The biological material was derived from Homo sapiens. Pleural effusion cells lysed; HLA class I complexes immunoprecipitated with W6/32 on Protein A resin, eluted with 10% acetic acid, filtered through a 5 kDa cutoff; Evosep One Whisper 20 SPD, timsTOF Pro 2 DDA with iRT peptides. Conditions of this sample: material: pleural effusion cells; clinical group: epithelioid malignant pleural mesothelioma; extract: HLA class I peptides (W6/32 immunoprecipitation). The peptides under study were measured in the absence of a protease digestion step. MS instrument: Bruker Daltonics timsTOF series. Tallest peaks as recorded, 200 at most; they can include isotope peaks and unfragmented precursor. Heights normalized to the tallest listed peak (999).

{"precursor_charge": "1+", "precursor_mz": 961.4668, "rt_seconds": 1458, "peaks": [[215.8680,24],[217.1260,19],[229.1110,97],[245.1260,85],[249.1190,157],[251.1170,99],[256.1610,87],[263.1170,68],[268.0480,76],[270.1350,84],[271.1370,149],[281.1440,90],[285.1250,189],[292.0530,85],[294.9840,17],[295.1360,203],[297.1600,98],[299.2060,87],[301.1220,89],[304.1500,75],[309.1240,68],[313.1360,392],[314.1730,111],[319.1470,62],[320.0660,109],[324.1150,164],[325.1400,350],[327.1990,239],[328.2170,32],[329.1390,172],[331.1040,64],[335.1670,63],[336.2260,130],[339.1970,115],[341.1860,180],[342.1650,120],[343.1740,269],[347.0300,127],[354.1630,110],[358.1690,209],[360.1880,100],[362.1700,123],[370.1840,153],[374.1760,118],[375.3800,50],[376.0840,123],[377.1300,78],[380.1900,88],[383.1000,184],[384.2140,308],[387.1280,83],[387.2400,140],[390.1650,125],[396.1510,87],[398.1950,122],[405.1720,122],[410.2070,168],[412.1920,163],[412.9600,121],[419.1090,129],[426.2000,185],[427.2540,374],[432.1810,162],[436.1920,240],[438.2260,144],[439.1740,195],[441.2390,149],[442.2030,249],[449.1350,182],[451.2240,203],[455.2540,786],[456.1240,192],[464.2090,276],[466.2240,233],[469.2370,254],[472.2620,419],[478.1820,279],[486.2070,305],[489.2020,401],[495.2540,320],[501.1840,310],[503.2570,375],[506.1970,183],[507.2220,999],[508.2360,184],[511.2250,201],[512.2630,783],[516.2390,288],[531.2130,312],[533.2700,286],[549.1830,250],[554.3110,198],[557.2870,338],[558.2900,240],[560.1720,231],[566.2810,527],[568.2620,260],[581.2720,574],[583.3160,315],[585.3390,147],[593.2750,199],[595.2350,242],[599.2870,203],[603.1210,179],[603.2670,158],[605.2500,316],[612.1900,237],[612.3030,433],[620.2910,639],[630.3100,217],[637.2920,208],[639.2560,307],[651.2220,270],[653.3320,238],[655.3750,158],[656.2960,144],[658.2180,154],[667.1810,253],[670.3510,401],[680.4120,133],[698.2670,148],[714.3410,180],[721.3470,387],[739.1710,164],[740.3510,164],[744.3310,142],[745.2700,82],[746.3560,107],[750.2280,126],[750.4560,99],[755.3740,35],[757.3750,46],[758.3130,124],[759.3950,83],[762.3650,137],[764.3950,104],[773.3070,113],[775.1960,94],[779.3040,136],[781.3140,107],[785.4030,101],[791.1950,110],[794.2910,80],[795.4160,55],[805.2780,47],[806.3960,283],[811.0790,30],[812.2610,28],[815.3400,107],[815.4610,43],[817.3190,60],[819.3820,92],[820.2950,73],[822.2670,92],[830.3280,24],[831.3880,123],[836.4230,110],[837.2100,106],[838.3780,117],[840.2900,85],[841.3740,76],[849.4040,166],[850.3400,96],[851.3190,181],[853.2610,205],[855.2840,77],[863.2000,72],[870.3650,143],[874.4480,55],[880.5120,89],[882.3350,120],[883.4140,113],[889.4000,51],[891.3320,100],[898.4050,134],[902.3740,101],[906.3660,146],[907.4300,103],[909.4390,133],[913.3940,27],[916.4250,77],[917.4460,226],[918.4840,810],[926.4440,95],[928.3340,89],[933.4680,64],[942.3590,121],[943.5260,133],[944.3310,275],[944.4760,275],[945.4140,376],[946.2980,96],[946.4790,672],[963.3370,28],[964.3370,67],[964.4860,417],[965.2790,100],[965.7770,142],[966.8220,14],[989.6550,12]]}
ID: AQAALQSSW (99%)
Mods: none; Mass error: -7.3 ppm; Share of listed intensity explained: 17%; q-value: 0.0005; Protein: TAR DNA-binding protein 43 (TARDBP, Q13148); Species: Homo sapiens; Neutral mass: 960.460 Da; Order not shown by the fragments: A1-Q2
Interpreted peaks: 256.1610 = internal-AAL, 271.1370 = b3, 314.1730 = a4, 325.1400 = b4-NH3, 342.1650 = b4, 384.2140 = internal-QAAL, 438.2260 = b5-NH3, 455.2540 = b5, 489.2020 = y4-H2O, 507.2220 = y4, 566.2810 = b6-NH3, 583.3160 = b6, 603.2670 = y5-NH3, 620.2910 = y5, 653.3320 = b7-NH3, 670.3510 = b7, 740.3510 = b8-NH3, 757.3750 = b8, 762.3650 = y7